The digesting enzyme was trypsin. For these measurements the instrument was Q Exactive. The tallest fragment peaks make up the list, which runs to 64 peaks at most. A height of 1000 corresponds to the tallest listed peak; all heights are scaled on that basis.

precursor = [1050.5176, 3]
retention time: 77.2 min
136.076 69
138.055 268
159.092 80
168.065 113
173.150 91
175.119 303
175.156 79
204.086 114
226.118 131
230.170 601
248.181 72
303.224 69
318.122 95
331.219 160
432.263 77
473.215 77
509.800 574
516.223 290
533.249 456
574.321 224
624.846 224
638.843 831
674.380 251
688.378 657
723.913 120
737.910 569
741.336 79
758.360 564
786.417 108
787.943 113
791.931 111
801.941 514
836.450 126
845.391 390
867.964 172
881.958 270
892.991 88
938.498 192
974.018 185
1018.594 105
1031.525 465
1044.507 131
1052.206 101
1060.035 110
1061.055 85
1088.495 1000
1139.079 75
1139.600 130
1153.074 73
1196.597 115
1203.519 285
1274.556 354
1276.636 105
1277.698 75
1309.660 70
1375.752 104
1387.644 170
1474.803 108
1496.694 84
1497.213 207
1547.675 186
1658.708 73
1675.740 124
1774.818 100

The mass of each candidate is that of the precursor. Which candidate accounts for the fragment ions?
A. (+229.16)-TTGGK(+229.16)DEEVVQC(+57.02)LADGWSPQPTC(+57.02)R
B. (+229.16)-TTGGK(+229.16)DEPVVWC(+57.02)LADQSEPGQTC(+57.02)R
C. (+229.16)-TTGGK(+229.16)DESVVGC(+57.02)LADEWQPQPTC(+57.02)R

It is A, (+229.16)-TTGGK(+229.16)DEEVVQC(+57.02)LADGWSPQPTC(+57.02)R. b and y ions matched: 28 for A, 6 for B and 10 for C.

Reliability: very strong, 99%
Identified fragments: y9 = 1088.495, b8^2 = 638.843, b9^2 = 688.378, tag ion = 230.170, b6^2 = 509.800, b10^2 = 737.910, y6 = 758.360, b11^2 = 801.941, b15^2 = 1031.525, y4 = 533.249, y7 = 845.391, y11 = 1274.556, y1 = 175.119, y4-NH3 = 516.223, y10 = 1203.519, b12^2 = 881.958, b7^2 = 574.321, b13^2 = 938.498, y13 = 1547.675, b14^2 = 974.018, y12 = 1387.644, b1 = 331.219, p-H2O^3 = 1044.507, int. PQ = 226.118, y14 = 1675.740, b18^2 = 1196.597, b16^2 = 1060.035, b10 = 1474.803, b6 = 1018.594, b9 = 1375.752, y2-NH3 = 318.122, W immonium = 159.092, y6-NH3 = 741.336, b2 = 432.263, int. QC(+57.02)LA = 473.215, y14-NH3 = 1658.708, b17^2 = 1153.074, a1 = 303.224